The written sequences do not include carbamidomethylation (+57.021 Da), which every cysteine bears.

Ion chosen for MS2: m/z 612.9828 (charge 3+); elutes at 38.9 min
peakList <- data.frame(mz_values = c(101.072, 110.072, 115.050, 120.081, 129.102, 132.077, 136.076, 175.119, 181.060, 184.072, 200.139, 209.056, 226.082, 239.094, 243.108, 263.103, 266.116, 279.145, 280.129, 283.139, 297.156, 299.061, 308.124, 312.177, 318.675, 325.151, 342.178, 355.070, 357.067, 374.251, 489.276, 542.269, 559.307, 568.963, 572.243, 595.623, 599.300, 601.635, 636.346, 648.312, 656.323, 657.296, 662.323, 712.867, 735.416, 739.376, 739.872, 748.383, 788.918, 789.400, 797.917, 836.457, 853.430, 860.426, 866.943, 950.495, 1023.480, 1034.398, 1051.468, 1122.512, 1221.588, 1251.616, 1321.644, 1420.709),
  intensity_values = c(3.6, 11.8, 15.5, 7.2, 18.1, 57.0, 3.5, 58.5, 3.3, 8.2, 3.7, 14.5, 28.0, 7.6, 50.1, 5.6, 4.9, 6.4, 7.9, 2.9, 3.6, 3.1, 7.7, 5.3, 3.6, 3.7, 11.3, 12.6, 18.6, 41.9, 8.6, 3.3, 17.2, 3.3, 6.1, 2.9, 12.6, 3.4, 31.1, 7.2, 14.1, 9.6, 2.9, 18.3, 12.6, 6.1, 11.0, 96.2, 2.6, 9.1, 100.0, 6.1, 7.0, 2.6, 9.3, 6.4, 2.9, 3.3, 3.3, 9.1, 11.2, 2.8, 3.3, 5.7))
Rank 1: unidentified
Precursor neutral mass: 1835.927 Da

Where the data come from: This one is from Homo sapiens. Experimental condition: strain: HepG2; material: cells; genotype: FLAG-tagged Fam20C overexpression; extract: anti-FLAG immunoprecipitation, in-gel digest. Proteins were subjected to digestion with trypsin. Mass spectrometer: Q Exactive. Fragmentation method: HCD.